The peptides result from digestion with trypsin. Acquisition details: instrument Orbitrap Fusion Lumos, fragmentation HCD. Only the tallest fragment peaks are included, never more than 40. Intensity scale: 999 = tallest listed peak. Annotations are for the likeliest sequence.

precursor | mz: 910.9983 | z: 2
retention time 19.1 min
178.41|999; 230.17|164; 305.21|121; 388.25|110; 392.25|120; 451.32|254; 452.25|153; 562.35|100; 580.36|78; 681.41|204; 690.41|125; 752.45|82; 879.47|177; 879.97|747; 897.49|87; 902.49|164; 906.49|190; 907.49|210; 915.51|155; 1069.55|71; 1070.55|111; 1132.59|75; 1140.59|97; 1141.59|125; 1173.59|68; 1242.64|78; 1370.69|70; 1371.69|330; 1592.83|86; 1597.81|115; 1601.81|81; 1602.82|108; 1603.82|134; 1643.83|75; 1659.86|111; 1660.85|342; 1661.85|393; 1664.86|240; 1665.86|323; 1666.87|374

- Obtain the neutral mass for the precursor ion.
  Result 1819.982 Da; calc: (m/z − 1.00728) × 2.

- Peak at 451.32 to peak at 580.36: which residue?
  Difference 129.04, in line with glutamate (E) (residue mass 129.04).

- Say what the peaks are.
  y1 at 451.32, y2 at 580.36, y3 at 681.41, y4 at 752.45, y5 at 915.51, b1 at 392.25, b3 at 562.35, b4 at 690.41, b6 at 906.49, b7 at 1069.55, b8 at 1140.59, b10 at 1370.69, tag ion at 305.21, b6 13C at 907.49, b8 13C at 1141.59

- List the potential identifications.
  (+304.21)-SGLQTDYATEK(+304.21) (99%)